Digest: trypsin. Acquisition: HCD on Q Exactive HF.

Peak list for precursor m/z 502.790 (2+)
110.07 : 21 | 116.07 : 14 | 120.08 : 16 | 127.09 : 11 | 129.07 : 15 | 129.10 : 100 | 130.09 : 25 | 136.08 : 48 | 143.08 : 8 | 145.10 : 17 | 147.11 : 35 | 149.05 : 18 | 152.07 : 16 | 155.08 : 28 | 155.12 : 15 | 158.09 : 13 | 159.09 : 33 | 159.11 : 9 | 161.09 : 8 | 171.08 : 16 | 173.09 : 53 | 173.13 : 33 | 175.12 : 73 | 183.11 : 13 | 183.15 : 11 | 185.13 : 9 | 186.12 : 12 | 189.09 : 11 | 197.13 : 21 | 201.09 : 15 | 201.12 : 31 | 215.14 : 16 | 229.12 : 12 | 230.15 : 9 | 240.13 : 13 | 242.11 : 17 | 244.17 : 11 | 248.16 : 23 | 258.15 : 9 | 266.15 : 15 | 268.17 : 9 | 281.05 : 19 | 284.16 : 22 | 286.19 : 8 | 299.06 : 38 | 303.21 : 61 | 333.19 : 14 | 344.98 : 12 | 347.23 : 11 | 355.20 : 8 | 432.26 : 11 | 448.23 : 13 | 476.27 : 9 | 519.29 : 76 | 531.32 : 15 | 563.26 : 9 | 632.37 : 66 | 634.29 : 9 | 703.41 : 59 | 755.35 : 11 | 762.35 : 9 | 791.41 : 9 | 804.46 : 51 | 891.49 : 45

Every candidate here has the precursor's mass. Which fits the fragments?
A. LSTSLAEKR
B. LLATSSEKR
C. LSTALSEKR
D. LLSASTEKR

Option C: LSTALSEKR. b and y ions that find a matching peak: 7 for A, 5 for B, 9 for C and 4 for D.

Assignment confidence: confident, 99%
Matched peaks:
- 175.12: y1
- 303.21: y2
- 432.26: y3
- 519.29: y4
- 632.37: y5
- 703.41: y6
- 804.46: y7
- 891.49: y8
- 201.12: b2
- 158.09: y1-NH3
- 286.19: y2-NH3
- 183.11: b2-H2O
- 284.16: b3-H2O
- 355.20: b4-H2O
- 173.13: a2